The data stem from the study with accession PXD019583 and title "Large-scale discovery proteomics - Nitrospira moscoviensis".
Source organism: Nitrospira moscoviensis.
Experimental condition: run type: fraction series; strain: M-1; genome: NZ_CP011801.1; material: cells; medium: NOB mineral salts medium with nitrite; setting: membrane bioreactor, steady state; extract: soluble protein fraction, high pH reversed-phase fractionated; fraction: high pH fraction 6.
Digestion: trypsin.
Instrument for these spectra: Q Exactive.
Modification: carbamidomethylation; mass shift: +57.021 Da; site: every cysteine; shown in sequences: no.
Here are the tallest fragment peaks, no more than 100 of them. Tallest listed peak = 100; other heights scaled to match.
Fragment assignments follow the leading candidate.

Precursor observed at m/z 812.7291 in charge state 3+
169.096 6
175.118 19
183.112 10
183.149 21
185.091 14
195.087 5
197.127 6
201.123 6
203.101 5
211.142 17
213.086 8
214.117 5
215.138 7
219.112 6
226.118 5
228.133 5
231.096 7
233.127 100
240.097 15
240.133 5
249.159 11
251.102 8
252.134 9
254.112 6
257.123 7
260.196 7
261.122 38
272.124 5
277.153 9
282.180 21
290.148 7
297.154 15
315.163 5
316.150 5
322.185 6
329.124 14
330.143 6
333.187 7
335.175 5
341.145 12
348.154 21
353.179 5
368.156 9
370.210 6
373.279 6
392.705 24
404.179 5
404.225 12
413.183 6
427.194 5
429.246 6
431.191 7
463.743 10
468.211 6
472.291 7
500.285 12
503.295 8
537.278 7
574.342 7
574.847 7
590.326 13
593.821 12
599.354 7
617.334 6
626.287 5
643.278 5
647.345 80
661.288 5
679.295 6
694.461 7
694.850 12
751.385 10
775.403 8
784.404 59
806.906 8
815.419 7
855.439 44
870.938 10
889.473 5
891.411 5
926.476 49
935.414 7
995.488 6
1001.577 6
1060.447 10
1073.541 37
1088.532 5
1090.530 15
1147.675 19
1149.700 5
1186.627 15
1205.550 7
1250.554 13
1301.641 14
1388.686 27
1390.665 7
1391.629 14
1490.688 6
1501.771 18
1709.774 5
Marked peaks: [(233.127, "a2+"), (647.345, "y7+"), (784.404, "y8+"), (926.476, "y10+"), (855.439, "y9+"), (261.122, "b2+"), (1073.541, "y11+"), (1388.686, "y14+"), (392.705, "y8++"), (348.154, "b3+"), (175.118, "y1+"), (1501.771, "y15+"), (1186.627, "y12+"), (1301.641, "y13+"), (185.091, "TT-H2O internal"), (1250.554, "b11+"), (590.326, "y6+"), (404.225, "y4+"), (593.821, "y12++"), (694.850, "y14++"), (751.385, "y15++"), (183.112, "LS-H2O internal"), (463.743, "y10++"), (870.938, "y17-NH3++"), (251.102, "YS internal"), (213.086, "TE-H2O internal"), (503.295, "y5+"), (806.906, "y16-NH3++"), (333.187, "y3+"), (537.278, "y11++"), (935.414, "b8+"), (815.419, "y16++"), (257.123, "QQ internal"), (290.148, "FAA internal"), (231.096, "TE internal"), (431.191, "b4-H2O+"), (679.295, "b6+"), (330.143, "b3-H2O+"), (219.112, "FA internal"), (370.210, "QQL internal"), (201.123, "LS internal"), (316.150, "LSD internal"), (195.087, "HG internal"), (1088.532, "y21++"), (203.101, "TT internal"), (661.288, "b6-H2O+"), (315.163, "GSVA internal")]
Peptide call: PYSTTEQQLSDLFAAHGSVASAR
Chance of being right: 0.99
PTMs: none; Monoisotopic mass: 2435.1717 Da; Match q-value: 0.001; Protein match: Putative RNA-binding protein RbpA (rbpA, A0A0K2GGK5); Location: 11-33; Precursor neutral mass: 2435.165 Da; Peptide ends: one end was not made by the enzyme; Order taken from the database: P1-Y2, T4-E6, S21-A22